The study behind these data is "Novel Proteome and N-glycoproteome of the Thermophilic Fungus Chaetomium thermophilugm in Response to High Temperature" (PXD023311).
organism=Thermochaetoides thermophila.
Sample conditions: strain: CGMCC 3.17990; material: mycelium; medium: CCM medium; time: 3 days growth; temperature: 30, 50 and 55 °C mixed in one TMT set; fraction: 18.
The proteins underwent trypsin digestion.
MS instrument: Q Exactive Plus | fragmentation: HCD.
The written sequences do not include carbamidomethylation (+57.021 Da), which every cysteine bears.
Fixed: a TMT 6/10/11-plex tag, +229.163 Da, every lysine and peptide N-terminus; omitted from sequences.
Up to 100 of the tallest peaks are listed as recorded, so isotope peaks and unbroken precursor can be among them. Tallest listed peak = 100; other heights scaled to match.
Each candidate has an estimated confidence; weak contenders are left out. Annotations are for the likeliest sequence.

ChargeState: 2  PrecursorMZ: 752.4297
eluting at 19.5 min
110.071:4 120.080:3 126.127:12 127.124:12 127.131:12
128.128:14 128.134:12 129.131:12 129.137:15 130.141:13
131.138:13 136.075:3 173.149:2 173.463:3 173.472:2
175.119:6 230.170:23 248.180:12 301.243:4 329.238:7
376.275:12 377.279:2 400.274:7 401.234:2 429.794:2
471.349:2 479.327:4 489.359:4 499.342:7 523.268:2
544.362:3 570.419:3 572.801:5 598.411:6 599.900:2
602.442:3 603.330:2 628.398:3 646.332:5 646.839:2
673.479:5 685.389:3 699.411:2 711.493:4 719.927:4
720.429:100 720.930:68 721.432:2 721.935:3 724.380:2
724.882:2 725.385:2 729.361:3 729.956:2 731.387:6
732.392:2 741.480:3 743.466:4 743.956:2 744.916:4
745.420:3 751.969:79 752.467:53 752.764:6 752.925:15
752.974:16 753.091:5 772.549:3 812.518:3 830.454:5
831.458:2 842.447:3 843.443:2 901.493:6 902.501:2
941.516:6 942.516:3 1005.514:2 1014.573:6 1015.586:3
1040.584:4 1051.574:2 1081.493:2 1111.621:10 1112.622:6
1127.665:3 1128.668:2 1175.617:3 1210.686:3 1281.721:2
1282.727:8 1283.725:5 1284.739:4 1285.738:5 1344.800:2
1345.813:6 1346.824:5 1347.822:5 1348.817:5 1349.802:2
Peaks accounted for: [(175.119, "y1+"), (646.332, "y7+"), (1005.514, "y10+"), (1175.617, "y12+"), (329.238, "b1+"), (400.274, "b2+"), (499.342, "b3+"), (598.411, "b4+"), (711.493, "b5+"), (729.361, "y8-CH4SO+"), (842.447, "y9-CH4SO+"), (941.516, "y10-CH4SO+"), (1040.584, "y11-CH4SO+"), (1111.621, "y12-CH4SO+"), (1210.686, "b11-H2O+"), (301.243, "a1+"), (471.349, "a3+"), (570.419, "a4+"), (720.429, "parent-CH4SO++"), (230.170, "whole tag"), (126.127, "reporter ion"), (127.124, "reporter ion"), (127.131, "reporter ion"), (128.128, "reporter ion"), (128.134, "reporter ion"), (129.131, "reporter ion"), (129.137, "reporter ion"), (130.141, "reporter ion"), (131.138, "reporter ion"), (720.930, "parent-CH4SO++ 13C"), (721.432, "parent-CH4SO++ 13C2"), (721.935, "parent-CH4SO++ 13C3"), (843.443, "y9-CH4SO+ 13C"), (942.516, "y10-CH4SO+ 13C"), (1112.622, "y12-CH4SO+ 13C")]
Peptide matches:
1. VAVVLM[Oxidation]AGGQGTR: 90%
Calculated mass: 1502.8442 Da
Bonds covered: 7 of 12
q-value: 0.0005
Protein's organism: Chaetomium thermophilum
Precursor neutral mass: 1502.845 Da
Order not shown by the fragments: A7-T12
Another precursor seems to contribute: GNTTQVALIK, 2+, precursor 751.97. Ions: y1+ 376.275, b2+ 401.234, y2+ 489.359, y3+ 602.442, b4+ 603.330, y4+ 673.479, b5+ 731.387, y5+ 772.549, b6+ 830.454, b7+ 901.493, b8+ 1014.573, b9+ 1127.665